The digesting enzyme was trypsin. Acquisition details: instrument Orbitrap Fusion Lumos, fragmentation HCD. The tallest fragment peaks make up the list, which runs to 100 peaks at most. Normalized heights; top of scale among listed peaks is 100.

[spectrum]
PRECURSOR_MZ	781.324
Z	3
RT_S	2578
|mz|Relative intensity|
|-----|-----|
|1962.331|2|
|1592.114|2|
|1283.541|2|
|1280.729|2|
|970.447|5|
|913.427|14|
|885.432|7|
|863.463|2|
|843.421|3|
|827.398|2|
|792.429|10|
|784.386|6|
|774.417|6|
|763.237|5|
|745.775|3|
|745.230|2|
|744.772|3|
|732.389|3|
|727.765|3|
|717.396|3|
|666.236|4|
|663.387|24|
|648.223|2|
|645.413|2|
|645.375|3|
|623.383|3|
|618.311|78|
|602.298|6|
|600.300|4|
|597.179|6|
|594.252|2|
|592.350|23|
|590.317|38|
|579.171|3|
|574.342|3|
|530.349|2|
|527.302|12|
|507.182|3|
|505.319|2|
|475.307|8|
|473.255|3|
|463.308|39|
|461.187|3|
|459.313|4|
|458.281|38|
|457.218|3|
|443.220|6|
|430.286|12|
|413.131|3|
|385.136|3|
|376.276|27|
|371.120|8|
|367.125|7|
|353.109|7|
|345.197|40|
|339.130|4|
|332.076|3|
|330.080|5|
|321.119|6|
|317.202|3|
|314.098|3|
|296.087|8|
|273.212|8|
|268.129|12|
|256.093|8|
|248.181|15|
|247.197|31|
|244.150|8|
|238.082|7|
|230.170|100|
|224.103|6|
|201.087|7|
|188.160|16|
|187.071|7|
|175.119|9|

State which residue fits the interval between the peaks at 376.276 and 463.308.
The observed gap, 87.032, agrees with the residue mass of serine (S), 87.032.

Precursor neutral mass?
2340.950 Da, obtained as 3 × (m/z − 1.00728).

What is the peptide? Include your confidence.
(tmt)-DLC(cam)PS(ph)EGES(ph)DAEAESK(tmt)
Match probability: 99%

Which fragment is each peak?
187.071 -> int. EG, 201.087 -> int. AE, 230.170 -> intact tag, 317.202 -> a1, 345.197 -> b1, 376.276 -> y1, 430.286 -> a2, 458.281 -> b2, 463.308 -> y2, 574.342 -> y3-H2O, 590.317 -> a3, 592.350 -> y3, 600.300 -> b3-H2O, 618.311 -> b3, 645.375 -> y4-H2O, 663.387 -> y4, 774.417 -> y5-H2O, 784.386 -> b5-H3PO4, 792.429 -> y5, 863.463 -> y6, 913.427 -> b6-H3PO4, 970.447 -> b7-H3PO4

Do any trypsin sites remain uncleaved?
No, none.

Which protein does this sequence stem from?
T-box transcription factor TBX3 (TBX3, O15119), residues 367 to 382.

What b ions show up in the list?
b1, b2 and b3.